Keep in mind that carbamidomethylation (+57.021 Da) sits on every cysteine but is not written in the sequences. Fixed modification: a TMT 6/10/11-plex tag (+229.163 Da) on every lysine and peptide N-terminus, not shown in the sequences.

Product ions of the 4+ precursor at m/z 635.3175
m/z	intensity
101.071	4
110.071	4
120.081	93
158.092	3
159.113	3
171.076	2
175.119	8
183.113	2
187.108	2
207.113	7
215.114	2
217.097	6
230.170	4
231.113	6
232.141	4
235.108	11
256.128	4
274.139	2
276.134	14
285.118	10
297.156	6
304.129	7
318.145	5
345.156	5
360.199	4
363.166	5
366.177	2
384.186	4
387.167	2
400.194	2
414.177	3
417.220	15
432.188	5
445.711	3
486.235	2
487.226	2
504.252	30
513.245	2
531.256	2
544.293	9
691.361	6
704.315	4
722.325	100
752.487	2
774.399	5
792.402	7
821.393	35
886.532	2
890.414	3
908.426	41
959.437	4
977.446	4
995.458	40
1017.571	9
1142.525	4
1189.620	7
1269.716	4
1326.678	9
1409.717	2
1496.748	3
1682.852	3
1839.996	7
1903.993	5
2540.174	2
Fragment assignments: y1 = 175.119 | y5 = 886.532 | y6 = 1017.571 | y8 = 1189.620 | y9 = 1326.678 | b3 = 544.293 | b4 = 691.361 | b5 = 792.402 | y1-NH3 = 158.092 | y10-CH4SO = 1409.717 | y11-CH4SO = 1496.748 | y13-CH4SO = 1682.852 | b5-H2O = 774.399 | internal-VSS-H2O = 256.128 | internal-VSS = 274.139 | internal-NFT-H2O = 345.156 | internal-NFT = 363.166 | immonium Q = 101.071 | immonium H = 110.071 | immonium F = 120.081 | whole tag = 230.170
What it could be:
1) EANFTVSSM[Oxidation]HGDMPQKER - 90%
Molecular formula: C101[13C]8H174N28[15N]2O35S2
Calculated mass: 2537.2408 Da
Precursor mass error: +0.0 ppm
Explained intensity: 32%
Cleavages seen: 8 of 17
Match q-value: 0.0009
From protein: Eukaryotic initiation factor 4A-III (EIF4A3, P38919)
Residues: 299-316
Precursor neutral mass: 2537.241 Da
Stretches of unproven order: E1-N3, V6-M9, G11-D12, P14-E17

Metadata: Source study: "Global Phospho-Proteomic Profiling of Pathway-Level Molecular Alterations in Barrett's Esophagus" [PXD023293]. Source species: Homo sapiens. The sample: material: esophageal biopsy; multiplexed: Barrett's esophagus, paired adjacent normal and non-Barrett's control biopsies. Proteolysis was carried out with trypsin. Acquired on Q Exactive HF-X. Where isotope peaks gave a fragment's charge, it was converted to its singly charged m/z.